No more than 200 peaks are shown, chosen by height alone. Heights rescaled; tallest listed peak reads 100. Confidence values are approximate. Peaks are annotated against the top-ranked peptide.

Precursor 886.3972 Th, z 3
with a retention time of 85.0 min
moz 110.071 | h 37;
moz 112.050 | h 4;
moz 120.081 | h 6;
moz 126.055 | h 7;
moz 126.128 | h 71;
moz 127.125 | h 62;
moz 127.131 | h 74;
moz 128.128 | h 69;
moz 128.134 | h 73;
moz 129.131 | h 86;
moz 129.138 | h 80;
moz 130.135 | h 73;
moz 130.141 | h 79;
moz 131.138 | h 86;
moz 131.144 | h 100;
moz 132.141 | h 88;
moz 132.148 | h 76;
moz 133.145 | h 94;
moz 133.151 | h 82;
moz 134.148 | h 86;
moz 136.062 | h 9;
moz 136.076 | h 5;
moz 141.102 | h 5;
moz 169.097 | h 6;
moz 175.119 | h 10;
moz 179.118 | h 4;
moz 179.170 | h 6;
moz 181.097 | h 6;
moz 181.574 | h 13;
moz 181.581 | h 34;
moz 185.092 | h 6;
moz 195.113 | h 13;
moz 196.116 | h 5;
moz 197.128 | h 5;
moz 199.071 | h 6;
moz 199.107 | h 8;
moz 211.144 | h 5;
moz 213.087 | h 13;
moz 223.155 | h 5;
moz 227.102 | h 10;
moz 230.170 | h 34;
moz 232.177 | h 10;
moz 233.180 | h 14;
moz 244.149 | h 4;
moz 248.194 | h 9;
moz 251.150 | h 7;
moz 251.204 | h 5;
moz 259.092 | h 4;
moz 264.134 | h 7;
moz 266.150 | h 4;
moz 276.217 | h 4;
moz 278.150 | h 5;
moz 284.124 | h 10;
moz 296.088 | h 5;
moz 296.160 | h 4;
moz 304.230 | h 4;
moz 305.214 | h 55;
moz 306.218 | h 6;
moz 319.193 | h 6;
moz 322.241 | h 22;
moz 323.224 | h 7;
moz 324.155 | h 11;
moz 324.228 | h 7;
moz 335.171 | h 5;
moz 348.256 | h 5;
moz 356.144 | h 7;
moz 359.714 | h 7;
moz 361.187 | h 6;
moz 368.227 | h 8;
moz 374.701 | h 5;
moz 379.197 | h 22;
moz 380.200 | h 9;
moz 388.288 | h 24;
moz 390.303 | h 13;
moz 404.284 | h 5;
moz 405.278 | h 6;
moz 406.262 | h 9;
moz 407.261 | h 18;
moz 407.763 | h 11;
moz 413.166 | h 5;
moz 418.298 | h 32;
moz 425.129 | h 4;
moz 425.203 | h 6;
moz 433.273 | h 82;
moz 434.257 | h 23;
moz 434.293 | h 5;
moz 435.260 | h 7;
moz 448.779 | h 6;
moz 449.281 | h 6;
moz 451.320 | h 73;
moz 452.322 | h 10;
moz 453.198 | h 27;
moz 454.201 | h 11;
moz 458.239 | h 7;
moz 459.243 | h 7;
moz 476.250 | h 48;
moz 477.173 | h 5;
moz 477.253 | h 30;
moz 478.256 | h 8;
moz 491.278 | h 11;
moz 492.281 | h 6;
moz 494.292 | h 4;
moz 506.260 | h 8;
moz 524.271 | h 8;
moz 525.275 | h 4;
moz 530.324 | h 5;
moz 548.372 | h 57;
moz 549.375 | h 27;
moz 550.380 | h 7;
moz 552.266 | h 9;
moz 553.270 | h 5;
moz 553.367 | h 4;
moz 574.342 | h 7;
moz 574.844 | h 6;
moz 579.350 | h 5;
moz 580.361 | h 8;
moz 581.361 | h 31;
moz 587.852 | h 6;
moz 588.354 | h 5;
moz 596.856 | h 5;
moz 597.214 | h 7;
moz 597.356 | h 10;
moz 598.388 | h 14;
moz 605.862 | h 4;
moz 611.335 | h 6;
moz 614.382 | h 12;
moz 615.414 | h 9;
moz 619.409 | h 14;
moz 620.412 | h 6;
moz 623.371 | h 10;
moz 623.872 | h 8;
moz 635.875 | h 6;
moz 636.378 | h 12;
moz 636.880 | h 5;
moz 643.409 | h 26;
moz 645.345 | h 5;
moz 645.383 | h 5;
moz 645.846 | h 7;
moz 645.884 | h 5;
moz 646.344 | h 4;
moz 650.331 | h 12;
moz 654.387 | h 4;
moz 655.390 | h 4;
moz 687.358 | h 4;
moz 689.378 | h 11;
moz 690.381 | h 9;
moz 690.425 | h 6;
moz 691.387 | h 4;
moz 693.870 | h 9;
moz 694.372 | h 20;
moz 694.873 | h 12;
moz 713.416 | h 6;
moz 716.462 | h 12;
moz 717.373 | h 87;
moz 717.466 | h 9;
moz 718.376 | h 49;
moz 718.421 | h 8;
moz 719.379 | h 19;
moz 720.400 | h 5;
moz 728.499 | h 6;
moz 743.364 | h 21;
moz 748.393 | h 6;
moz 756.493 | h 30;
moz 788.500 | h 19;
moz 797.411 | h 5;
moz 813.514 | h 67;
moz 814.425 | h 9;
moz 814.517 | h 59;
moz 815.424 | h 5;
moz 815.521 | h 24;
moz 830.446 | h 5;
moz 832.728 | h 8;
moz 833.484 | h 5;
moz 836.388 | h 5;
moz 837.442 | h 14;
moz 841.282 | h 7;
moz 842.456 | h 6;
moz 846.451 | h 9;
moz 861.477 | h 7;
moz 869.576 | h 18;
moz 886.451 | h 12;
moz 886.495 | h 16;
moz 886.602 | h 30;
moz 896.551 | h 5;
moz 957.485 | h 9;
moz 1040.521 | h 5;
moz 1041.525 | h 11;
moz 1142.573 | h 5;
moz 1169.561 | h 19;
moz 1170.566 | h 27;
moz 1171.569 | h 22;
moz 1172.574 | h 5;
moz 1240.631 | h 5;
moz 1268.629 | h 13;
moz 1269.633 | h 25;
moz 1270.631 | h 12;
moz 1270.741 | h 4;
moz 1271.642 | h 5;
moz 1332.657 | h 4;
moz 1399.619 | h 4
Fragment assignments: none made
Assignment: no confident match

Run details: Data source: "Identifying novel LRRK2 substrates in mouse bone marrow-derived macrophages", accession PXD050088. The sample material stems from Mus musculus. Experimental condition: material: bone marrow-derived macrophages. The protease used was trypsin. MS instrument: Orbitrap Eclipse | fragmentation: HCD.